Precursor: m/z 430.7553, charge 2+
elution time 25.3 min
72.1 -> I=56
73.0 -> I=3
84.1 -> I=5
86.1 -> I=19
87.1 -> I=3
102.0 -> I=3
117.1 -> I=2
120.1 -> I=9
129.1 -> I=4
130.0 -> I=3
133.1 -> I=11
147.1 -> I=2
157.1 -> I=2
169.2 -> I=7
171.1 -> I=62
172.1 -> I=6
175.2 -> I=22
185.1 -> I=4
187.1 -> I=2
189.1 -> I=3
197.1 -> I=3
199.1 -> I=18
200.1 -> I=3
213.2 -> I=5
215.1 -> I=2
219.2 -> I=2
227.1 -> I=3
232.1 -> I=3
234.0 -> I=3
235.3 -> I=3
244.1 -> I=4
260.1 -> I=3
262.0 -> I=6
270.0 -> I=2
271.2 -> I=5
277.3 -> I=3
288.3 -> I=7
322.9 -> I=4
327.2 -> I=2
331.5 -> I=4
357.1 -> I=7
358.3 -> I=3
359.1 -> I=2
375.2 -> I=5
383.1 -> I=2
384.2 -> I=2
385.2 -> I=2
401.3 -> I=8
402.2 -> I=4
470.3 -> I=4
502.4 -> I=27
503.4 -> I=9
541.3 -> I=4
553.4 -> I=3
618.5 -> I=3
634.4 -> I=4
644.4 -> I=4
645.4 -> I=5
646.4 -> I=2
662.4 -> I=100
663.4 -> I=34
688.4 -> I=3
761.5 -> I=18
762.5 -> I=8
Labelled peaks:
* 175.2 = y1
* 288.3 = y2
* 401.3 = y3
* 502.4 = y4
* 662.4 = y5
* 761.5 = y6
* 199.1 = b2
* 644.4 = y5-H2O
* 645.4 = y5-NH3
* 171.1 = a2
* 86.1 = Imm-L/I
* 503.4 = y4+i
* 646.4 = y5-NH3+i
* 663.4 = y5+i
* 762.5 = y6+i
Leading candidate: VVC[+57.0215]TIIR
Match confidence: high
Calculated monoisotopic mass: 859.4950 Da
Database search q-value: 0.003
Neutral mass: 859.496 Da

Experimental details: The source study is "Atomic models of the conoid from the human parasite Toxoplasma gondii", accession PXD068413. This one is from Toxoplasma gondii. Protein cleavage by trypsin. Acquired on Orbitrap Eclipse. Fragment tolerance: 0.5 m/z.